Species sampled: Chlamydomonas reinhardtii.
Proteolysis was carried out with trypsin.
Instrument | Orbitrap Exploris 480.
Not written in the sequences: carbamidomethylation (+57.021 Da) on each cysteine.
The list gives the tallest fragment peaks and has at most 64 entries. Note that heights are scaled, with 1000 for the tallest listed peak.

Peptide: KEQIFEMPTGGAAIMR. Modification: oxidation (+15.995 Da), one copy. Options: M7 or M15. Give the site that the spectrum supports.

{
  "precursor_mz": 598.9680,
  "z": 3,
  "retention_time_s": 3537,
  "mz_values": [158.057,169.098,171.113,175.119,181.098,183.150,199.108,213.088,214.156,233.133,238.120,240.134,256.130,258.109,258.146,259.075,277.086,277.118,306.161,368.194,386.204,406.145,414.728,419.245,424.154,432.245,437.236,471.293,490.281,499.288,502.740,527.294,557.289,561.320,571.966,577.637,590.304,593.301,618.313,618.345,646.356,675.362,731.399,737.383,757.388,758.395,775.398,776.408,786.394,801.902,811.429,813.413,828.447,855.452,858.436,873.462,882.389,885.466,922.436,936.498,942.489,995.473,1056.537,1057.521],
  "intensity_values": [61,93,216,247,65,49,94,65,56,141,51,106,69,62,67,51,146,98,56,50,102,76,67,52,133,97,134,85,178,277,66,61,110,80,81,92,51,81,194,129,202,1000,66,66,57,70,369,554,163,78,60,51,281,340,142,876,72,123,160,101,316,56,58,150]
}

ion(s): y(7) at 675.362, y(8) at 776.408 and y(9) at 873.462 | fits: M7 | does not fit: M15. The site turns out to be M7: KEQIFEM[Oxidation]PTGGAAIMR.

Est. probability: 0.99
Fragment annotation:
171.113 PT-CO internal
175.119 y(1)
181.098 PT-H2O internal
199.108 PT internal
238.120 PTG-H2O internal
240.134 b(2)-H2O
256.130 PTG internal
258.109 EQ internal
258.146 b(2)
259.075 EM[Oxidation]-H2O internal
277.086 EM[Oxidation] internal
277.118 FE internal
306.161 y(2)
368.194 b(3)-H2O
386.204 b(3)
406.145 FEM[Oxidation]-H2O internal
419.245 y(3)
424.154 FEM[Oxidation] internal
437.236 y(9) 2+
471.293 a(4)
490.281 y(4)
499.288 b(4)
561.320 y(5)
577.637 p-CH4SO 3+
618.345 y(6)
646.356 b(5)
675.362 y(7)
757.388 b(6)-H2O
758.395 y(8)-H2O
775.398 b(6)
776.408 y(8)
855.452 y(9)-H2O
858.436 b(7)-CH4SO
873.462 y(9)
922.436 b(7)
1056.537 b(9)-CH4SO